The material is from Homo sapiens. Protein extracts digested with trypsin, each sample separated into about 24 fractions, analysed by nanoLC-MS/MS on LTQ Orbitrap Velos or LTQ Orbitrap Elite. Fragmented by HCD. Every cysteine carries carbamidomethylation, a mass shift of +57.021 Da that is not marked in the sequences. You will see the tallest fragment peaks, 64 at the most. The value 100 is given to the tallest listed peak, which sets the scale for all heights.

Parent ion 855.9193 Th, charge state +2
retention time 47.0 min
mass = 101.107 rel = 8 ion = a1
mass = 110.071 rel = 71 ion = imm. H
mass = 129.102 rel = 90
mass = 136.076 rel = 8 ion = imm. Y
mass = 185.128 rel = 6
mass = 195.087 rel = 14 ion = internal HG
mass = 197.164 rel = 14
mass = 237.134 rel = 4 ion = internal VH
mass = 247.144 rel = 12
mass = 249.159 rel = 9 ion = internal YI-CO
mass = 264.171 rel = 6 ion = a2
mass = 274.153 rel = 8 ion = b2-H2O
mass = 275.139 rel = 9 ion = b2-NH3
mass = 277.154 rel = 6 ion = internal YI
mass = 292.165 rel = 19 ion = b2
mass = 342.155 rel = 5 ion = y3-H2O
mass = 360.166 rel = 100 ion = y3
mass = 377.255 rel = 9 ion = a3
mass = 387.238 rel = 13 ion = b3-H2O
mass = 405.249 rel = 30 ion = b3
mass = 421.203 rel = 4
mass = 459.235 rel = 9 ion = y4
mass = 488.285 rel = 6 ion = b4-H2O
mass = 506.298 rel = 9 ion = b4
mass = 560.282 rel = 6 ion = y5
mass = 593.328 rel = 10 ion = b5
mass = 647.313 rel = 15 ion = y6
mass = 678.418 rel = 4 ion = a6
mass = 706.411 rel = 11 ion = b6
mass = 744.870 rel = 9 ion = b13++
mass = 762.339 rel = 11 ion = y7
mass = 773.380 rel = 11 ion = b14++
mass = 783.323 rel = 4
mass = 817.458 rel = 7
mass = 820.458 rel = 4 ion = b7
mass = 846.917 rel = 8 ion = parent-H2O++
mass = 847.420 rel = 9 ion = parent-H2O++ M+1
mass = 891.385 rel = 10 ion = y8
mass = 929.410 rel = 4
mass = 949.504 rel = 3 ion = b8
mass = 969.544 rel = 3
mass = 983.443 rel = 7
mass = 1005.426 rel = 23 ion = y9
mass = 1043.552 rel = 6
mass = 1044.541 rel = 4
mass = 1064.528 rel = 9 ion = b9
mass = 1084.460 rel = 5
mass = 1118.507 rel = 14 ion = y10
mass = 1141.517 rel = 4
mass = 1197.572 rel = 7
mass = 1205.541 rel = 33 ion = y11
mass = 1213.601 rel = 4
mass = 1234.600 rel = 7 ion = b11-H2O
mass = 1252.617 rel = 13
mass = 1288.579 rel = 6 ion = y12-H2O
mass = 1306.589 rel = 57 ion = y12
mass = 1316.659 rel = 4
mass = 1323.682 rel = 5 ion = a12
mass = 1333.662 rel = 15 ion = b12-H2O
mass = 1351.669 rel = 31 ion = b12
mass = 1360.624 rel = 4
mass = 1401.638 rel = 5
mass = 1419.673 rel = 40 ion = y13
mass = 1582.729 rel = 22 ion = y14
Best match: KYITSLNEDSTVHGF
Assignment confidence: high, 99%
Modifications: none
Explained intensity: 78%
Bond coverage: 14 of 14
Source protein: C-1-tetrahydrofolate synthase, cytoplasmic (MTHFD1, P11586)
Location: 83-97